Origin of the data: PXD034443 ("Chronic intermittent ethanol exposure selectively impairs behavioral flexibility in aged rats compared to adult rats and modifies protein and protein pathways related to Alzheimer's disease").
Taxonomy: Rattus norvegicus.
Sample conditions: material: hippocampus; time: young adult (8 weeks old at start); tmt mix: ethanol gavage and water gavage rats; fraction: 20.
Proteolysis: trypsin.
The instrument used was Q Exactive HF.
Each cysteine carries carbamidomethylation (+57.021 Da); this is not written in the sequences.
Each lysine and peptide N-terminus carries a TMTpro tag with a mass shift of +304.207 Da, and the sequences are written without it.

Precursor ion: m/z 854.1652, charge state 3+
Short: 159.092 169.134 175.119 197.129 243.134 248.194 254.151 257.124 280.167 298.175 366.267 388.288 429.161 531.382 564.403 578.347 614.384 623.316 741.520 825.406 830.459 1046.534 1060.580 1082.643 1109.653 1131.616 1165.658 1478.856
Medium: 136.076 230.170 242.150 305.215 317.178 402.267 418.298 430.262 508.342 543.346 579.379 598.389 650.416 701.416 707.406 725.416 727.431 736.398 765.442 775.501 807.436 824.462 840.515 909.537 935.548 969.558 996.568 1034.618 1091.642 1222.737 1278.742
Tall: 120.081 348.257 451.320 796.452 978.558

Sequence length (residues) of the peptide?
Peptide length = 17 residues.

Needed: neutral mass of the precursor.
In daltons, 2559.474, from (m/z − 1.00728) × 3.

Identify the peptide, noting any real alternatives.
TATFAISILQQLEIEFK (99%)

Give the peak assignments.
451.320: y1 | 978.558: b7-H2O | 796.452: b5 | 120.081: immonium F | 996.568: b7 | 1091.642: b8-H2O | 909.537: b6 | 598.389: y2 | 727.431: y3 | 725.416: b4 | 840.515: y4 | 969.558: y5 | 1222.737: b9 | 242.150: int LQ | 305.215: intact tag | 707.406: b4-H2O | 1082.643: y6 | 1478.856: b11 | 1109.653: b8 | 257.124: int QQ | 243.134: int LE | 578.347: b3

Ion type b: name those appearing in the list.
b3, b4, b5, b6, b7, b8, b9 and b11.

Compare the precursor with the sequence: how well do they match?
The calculated m/z is 854.1676, so the error is -2.8 ppm.

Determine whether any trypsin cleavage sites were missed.
No missed sites.

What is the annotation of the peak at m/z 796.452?
Ion b5 is the peak at m/z 796.452: the first 5 residues (TATFA), charge 1+.